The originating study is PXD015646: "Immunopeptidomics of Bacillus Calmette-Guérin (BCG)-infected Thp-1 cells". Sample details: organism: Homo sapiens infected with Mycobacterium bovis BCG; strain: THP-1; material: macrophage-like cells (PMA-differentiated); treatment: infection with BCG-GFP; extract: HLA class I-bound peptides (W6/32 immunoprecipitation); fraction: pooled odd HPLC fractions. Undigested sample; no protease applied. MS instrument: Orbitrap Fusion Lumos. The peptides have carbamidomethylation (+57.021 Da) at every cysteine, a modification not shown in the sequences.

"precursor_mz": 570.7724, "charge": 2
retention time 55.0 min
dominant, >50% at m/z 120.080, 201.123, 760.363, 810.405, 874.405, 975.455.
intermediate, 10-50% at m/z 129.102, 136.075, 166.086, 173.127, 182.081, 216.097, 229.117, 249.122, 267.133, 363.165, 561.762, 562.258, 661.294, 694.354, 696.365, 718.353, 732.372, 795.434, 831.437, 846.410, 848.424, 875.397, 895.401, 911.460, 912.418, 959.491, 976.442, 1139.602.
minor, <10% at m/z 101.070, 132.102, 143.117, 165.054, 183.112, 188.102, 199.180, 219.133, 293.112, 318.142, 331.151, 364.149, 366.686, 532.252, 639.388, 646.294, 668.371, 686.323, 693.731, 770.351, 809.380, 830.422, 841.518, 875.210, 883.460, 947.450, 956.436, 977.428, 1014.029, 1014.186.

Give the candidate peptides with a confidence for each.
DLM[Oxidation]REVNTF
Match confidence: 99%

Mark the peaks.
166.086 → y1
267.133 → y2
912.418 → y7
229.117 → b2
532.252 → b4
661.294 → b5
331.151 → b5²⁺
760.363 → b6
874.405 → b7
975.455 → b8
249.122 → y2-H2O
363.165 → y3-H2O
364.149 → y3-NH3
848.424 → y7-CH4SO
895.401 → y7-NH3
696.365 → b6-CH4SO
810.405 → b7-CH4SO
911.460 → b8-CH4SO
201.123 → a2
732.372 → a6
846.410 → a7
561.762 → parent-H2O²⁺
562.258 → parent-NH3²⁺
188.102 → internal NT-CO
216.097 → internal NT
120.080 → immonium F

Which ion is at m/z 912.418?
m/z 912.418 is labelled y7, which refers to the last 7 residues (MREVNTF), charge 1+.

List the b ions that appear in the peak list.
b2, b4, b5, b6, b7 and b8.

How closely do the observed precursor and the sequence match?
Theory gives m/z 570.7713; the error is then +1.9 ppm.